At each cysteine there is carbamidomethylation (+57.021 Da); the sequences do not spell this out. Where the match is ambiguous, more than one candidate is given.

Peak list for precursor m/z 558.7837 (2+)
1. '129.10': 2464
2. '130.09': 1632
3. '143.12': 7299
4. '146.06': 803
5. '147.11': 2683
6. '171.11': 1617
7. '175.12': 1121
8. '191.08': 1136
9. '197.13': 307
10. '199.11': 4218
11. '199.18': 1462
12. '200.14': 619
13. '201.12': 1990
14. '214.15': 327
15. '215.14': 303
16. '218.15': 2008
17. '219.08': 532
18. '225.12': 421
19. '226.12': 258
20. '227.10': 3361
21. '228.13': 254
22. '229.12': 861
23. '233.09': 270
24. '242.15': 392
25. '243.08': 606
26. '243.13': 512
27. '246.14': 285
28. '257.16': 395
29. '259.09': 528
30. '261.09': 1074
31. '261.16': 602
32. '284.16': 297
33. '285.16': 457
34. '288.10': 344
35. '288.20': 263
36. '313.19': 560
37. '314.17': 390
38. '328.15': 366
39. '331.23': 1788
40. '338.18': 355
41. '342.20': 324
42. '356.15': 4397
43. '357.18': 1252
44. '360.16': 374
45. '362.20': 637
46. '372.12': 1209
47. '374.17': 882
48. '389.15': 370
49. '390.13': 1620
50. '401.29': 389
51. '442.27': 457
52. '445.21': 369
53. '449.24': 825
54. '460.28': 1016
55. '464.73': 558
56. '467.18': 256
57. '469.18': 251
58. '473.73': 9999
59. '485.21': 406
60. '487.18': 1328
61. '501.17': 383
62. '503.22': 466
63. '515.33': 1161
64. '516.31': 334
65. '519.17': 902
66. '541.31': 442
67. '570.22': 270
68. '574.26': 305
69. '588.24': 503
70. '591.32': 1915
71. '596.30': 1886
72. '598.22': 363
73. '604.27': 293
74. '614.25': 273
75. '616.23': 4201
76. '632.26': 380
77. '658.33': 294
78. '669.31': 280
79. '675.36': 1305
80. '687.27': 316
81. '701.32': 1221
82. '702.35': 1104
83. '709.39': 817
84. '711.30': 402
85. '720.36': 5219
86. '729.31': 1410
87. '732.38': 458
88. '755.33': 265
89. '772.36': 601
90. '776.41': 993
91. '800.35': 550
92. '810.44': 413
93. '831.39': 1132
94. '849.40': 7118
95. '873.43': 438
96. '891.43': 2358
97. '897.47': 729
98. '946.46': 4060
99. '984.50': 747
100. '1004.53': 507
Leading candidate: AVPEEMELAK
Confidence: 0.99
Elemental formula: C48H81N11O17S | Protein's organism: Homo sapiens | Order not shown by the fragments: A1-V2
Assigned peaks:
473.73 → y8++
143.12 → a2
849.40 → y7
720.36 → y6
356.15 → int PEE
199.11 → int PE-CO
616.23 → int PEEME
946.46 → y8
227.10 → int PE
147.11 → y1
129.10 → y1-H2O
218.15 → y2
201.12 → y2-NH3
591.32 → y5
331.23 → y3
130.09 → y1-NH3
390.13 → int EEM
171.11 → b2
729.31 → int PEEMEL
487.18 → int PEEM
372.12 → int EEM-H2O
831.39 → y7-H2O
702.35 → y6-H2O
261.09 → int EM
460.28 → y4
519.17 → int EEME
374.17 → int MEL
200.14 → y2-H2O
243.08 → int EM-H2O
464.73 → y8-H2O++
259.09 → int EE
243.13 → int EL
503.22 → int EMEL
442.27 → y4-H2O
225.12 → int EL-H2O
314.17 → int ELA
445.21 → int MELA
197.13 → int VP
215.14 → int EL-CO
233.09 → int EM-CO

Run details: Species sampled: Homo sapiens. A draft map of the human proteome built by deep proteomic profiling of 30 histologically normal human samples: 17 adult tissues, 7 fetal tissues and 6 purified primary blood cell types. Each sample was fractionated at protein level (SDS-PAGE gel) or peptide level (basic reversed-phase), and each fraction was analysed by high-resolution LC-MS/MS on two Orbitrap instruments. The sample: clinical group: histologically normal; time: adult; material: monocytes; extract: basic reversed-phase peptide fractionation; method: basic reversed-phase fractionation, LTQ Orbitrap Elite; fraction: 26. Proteins were cut into peptides with trypsin. Fragmentation mode: HCD.